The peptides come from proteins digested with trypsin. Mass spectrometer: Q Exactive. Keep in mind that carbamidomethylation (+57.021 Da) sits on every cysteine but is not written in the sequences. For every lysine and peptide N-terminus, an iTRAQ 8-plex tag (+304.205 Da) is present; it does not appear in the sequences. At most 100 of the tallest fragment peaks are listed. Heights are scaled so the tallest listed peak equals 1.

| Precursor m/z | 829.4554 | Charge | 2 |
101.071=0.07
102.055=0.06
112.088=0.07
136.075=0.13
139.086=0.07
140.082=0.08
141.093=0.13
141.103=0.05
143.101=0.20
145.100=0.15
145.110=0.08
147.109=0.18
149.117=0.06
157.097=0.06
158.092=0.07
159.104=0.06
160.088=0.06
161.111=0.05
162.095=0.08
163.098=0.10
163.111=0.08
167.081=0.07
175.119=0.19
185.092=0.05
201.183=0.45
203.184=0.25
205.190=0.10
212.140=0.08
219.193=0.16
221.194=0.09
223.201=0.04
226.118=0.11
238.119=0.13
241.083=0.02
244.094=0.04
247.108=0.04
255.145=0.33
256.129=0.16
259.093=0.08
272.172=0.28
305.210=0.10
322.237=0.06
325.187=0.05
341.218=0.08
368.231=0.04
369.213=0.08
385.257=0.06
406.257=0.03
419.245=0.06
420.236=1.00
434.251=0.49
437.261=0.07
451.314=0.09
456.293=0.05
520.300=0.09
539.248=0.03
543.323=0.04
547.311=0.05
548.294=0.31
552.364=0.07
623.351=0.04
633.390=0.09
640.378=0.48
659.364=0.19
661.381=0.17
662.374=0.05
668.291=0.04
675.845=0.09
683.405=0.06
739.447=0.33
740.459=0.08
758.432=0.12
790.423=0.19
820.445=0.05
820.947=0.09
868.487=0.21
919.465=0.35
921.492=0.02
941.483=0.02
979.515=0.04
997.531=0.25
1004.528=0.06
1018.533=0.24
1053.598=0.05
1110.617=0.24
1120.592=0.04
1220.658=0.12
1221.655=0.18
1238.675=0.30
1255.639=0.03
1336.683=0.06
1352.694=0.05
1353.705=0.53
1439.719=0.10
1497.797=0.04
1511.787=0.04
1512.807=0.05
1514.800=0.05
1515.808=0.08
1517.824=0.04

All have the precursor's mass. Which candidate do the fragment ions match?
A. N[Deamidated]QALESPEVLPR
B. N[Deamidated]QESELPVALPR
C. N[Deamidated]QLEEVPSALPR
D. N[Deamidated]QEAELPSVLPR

N[Deamidated]QLEEVPSALPR, candidate C.

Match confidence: 0.99
Matched peaks: 101.071 = Imm-Q | 102.055 = Imm-E | 112.088 = Imm-R-17 | 157.097 = internal-PS-28 | 158.092 = y1-17 | 167.081 = internal-PS-18 | 175.119 = y1 | 185.092 = internal-PS | 238.119 = internal-PSA-18 | 241.083 = internal-EE-18 | 255.145 = y2-17 | 256.129 = internal-PSA | 259.093 = internal-EE | 272.172 = y2 | 368.231 = y3-17 | 369.213 = internal-PSAL | 385.257 = y3 | 420.236 = b1 | 456.293 = y4 | 520.300 = a2 | 543.323 = y5 | 548.294 = b2 | 623.351 = y6-17 | 633.390 = a3 | 640.378 = y6 | 661.381 = b3 | 739.447 = y7 | 790.423 = b4 | 820.445 = p-18(2+) | 820.947 = p-17(2+) | 868.487 = y8 | 919.465 = b5 | 979.515 = y9-18 | 997.531 = y9 | 1018.533 = b6 | 1110.617 = y10 | 1220.658 = y11-18 | 1221.655 = y11-17 | 1238.675 = y11 | 1255.639 = b9-18